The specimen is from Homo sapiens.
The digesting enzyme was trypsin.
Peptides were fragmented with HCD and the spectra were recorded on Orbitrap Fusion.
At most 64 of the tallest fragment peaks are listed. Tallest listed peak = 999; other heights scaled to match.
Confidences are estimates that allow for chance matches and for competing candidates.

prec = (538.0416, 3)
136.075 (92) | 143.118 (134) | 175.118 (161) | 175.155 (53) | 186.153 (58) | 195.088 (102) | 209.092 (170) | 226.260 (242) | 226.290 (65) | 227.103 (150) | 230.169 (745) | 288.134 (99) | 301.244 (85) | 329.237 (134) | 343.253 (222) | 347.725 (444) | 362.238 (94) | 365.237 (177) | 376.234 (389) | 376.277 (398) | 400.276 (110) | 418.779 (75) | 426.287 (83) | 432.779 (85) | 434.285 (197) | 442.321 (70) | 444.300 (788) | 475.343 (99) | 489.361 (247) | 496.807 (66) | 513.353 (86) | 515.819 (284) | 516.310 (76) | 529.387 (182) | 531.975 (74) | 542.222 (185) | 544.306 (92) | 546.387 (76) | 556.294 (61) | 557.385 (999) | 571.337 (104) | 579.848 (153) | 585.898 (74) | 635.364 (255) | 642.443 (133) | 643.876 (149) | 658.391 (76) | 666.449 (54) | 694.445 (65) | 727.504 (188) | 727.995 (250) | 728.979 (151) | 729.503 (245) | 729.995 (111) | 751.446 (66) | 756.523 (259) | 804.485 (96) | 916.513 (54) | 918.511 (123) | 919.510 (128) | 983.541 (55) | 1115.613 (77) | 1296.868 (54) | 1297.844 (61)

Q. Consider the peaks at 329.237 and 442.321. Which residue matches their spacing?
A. A difference of 113.084 is observed; it matches leucine or isoleucine (L/I), residue mass 113.084.

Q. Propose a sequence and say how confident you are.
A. (tmt)-VLGK(tmt)PLGLK(tmt)
Certainty: 0.98

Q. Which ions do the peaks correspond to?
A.
cleaved tag 230.169
a(1) 301.244
b(1) 329.237
y(1) 376.277
b(2) 442.321
y(2) 489.361
y(3) 546.387
y(6) 2+ 557.385
y(7) 2+ 585.898
y(8) 2+ 642.443
y(5) 756.523

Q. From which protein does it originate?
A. Probable ATP-dependent RNA helicase DDX49 (DDX49, Q9Y6V7), residues 92 to 100.

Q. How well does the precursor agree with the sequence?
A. With a calculated m/z of 538.0425, the error comes to -1.6 ppm.